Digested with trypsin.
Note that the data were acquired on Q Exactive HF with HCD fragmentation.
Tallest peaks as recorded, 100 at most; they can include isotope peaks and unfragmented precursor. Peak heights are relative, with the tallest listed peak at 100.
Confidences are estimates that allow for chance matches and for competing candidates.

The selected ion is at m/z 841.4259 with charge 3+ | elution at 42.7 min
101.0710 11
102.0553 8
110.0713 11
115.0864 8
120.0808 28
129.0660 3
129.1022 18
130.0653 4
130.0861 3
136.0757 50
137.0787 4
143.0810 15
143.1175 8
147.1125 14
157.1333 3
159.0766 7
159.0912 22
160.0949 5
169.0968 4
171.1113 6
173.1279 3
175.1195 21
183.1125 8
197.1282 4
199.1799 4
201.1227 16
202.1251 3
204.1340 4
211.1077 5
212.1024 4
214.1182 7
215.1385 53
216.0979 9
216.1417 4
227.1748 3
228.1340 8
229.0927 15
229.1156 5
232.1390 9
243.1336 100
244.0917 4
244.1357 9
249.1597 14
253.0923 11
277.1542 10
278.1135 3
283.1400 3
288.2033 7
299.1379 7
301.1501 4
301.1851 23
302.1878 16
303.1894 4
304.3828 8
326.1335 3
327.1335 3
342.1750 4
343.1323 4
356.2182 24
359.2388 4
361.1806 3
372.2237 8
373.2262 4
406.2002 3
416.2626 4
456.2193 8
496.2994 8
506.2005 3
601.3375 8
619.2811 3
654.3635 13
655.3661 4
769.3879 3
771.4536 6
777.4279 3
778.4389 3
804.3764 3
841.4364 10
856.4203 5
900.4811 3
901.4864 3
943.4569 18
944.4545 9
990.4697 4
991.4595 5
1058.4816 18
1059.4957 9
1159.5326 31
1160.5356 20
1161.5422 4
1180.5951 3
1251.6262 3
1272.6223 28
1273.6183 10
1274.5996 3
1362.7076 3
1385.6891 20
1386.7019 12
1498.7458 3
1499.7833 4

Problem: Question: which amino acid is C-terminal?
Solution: Arginine [R].

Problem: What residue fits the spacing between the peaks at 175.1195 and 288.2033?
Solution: The interval measures 113.0838 and matches leucine or isoleucine (L/I), residue mass 113.0841.

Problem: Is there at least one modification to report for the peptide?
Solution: None.

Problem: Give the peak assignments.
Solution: y1+ +R at 175.1195, y2+ +L at 288.2033, y3+ +A at 359.2388, y4+ +H at 496.2994, y6+ +SA at 654.3635, y7+ +D at 769.3879, y8+ +S at 856.4203, y9+ +S at 943.4569, y10+ +D at 1058.4816, y11+ +T at 1159.5326, y12+ +L at 1272.6223, y13+ +L at 1385.6891, b2+ +LE at 243.1336, b3+ +L at 356.2182, a2+ at 215.1385, int(SA) at 159.0766, int(IL-CO) at 199.1799, int(IL) at 227.1748, int(NI) at 228.1340, int(NN) at 229.0927, int(LY-CO) at 249.1597, int(LY) at 277.1542, int(YN) at 278.1135, int(YY-CO) at 299.1379, int(YY) at 327.1335, int(NNI) at 342.1750, int(NNNI) at 456.2193, int(YNNN) at 506.2005, imm E at 102.0553, imm H at 110.0713, imm Y at 136.0757, imm Y M+1 at 137.0787, a2+ M+1 at 216.1417, b2+ M+1 at 244.1357, y6+ M+1 at 655.3661, y9+ M+1 at 944.4545, y11+ M+1 at 1160.5356, y11+ M+2 at 1161.5422, y12+ M+1 at 1273.6183, y13+ M+1 at 1386.7019

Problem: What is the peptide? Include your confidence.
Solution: LELYYNNNILLTDSSDSAHALR, 99%